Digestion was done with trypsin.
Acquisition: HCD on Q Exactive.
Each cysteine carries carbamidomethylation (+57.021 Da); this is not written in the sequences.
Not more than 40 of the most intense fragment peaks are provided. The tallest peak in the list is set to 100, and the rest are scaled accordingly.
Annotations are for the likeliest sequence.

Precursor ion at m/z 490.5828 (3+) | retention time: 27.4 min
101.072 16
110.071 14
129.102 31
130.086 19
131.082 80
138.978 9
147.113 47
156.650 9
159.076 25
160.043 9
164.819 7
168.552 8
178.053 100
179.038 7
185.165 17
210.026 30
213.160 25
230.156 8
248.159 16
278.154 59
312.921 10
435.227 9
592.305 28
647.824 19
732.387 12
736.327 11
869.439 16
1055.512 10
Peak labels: 131.082 [a2] | 147.113 [y1] | 129.102 [y1-18] | 592.305 [y10^2] | 159.076 [b2] | 647.824 [y11-17^2] | 130.086 [y1-17] | 101.072 [imm Q] | 248.159 [y2] | 869.439 [y7] | 110.071 [imm H] | 732.387 [y6] | 435.227 [y7^2]
Top candidate: SAQSNLHQQDLTK
Conf.: very high
Modifications: none | Formula: C60H100N20O23 | Calculated monoisotopic mass: 1468.7270 Da | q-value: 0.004 | Observed mass: 1468.727 Da